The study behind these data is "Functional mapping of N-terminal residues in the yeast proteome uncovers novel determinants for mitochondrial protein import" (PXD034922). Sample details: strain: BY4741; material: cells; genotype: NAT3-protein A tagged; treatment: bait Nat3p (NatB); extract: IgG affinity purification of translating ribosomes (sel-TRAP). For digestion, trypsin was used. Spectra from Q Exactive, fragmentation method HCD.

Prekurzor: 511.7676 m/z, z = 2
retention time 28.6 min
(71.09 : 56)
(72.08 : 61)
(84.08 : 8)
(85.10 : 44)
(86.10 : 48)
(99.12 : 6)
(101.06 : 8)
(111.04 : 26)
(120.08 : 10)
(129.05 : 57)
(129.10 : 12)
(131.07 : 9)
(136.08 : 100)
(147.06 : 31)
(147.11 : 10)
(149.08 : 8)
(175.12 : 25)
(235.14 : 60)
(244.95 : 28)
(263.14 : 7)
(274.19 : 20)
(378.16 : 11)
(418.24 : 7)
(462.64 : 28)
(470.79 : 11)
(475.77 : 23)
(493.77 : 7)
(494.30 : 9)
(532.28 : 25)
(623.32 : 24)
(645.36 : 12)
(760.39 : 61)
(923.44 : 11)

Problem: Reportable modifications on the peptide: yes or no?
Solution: No.

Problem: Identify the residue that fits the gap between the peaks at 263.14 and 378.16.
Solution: Delta = 115.02; match: aspartate (D) (residue mass 115.03).

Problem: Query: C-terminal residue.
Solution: Arginine, R.

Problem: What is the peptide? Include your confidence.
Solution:
1) VYDINGSVR | secure, 99%

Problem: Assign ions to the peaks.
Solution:
| m/z | ion |
|---|---|
| 72.08 | V immonium |
| 86.10 | L/I immonium |
| 136.08 | Y immonium |
| 175.12 | y1 |
| 235.14 | a2 |
| 263.14 | b2 |
| 274.19 | y2 |
| 378.16 | b3 |
| 418.24 | y4 |
| 532.28 | y5 |
| 645.36 | y6 |
| 760.39 | y7 |
| 923.44 | y8 |

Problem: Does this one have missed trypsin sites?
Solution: There are none.

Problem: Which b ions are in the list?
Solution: b2 and b3.

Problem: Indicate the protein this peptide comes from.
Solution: DNA topoisomerase 2 (TOP2, P06786), residues 223 to 231.